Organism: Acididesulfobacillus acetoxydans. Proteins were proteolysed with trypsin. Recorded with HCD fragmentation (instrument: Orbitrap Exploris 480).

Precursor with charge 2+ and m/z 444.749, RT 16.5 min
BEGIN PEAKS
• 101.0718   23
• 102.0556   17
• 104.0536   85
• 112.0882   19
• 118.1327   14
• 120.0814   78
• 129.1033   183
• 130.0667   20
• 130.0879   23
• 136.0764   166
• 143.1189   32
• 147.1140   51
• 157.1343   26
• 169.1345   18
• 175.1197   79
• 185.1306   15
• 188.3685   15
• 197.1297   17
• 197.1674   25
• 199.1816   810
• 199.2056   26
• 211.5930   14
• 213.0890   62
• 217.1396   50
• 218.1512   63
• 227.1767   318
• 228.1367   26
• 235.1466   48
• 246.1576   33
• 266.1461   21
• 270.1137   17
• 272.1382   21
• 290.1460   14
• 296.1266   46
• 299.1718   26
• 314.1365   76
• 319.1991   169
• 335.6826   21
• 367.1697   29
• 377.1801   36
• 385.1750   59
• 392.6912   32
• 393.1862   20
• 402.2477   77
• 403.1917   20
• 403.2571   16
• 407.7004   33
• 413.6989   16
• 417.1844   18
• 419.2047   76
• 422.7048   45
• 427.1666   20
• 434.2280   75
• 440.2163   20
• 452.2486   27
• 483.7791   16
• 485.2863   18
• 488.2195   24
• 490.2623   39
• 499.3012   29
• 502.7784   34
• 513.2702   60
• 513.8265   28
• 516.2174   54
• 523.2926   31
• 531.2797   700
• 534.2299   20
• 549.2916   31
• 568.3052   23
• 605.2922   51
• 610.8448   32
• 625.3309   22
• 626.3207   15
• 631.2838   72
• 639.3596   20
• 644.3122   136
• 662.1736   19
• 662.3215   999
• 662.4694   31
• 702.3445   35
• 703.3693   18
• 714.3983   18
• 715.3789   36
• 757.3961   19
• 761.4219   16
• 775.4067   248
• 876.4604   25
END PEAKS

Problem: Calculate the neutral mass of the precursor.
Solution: 887.483 Da, calculated as (m/z − 1.00728) × 2.

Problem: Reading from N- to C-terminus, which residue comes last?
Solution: K, lysine.

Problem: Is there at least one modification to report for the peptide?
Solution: Negative.

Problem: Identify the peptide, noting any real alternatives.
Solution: IIMPDTAK, probability 99%

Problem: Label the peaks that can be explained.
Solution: 662.3215 = y6 | 199.1816 = a2 | 531.2797 = y5 | 227.1767 = b2 | 775.4067 = y7 | 129.1033 = y1-H2O | 319.1991 = y3 | 644.3122 = y6-H2O | 104.0536 = imm(M) | 314.1365 = PDT internal | 434.2280 = y4 | 218.1512 = y2 | 213.0890 = PD internal | 513.2702 = y5-H2O | 385.1750 = PDTA internal | 147.1140 = y1 | 296.1266 = PDT-H2O internal | 130.0879 = y1-NH3 | 266.1461 = y5²⁺ | 757.3961 = y7-H2O

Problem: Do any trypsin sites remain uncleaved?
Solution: None present.

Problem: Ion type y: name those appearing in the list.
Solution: y1, y2, y3, y4, y5, y6 and y7.

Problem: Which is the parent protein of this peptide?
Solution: Co-chaperonin GroES (groES, A0A8S0XB40), residues 25 to 32.

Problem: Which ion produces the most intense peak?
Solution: m/z 662.3215: y6, the last 6 residues (MPDTAK), charge 1+.